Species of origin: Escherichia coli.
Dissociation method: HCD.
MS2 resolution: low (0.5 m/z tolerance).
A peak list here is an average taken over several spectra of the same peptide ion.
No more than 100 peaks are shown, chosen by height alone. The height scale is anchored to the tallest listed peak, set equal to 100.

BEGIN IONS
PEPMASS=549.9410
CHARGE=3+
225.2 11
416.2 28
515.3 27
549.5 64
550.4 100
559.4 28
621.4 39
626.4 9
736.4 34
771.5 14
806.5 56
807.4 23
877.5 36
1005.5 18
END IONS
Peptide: TANEVQQAANAIFDR
Conf.: 90%
Modified residues: none
Molecular formula: C69H110N22O25
Cleavages seen: 6 of 14
From protein: Peptidyl-lysine N-acetyltransferase PatZ (patZ, P76594)
Assigned peaks: 806.5 = y7; 621.4 = y5; 877.5 = y8; 416.2 = b4; 515.3 = b5; 807.4 = y7 13C; 1005.5 = y9; 771.5 = b7; 626.4 = b6-NH3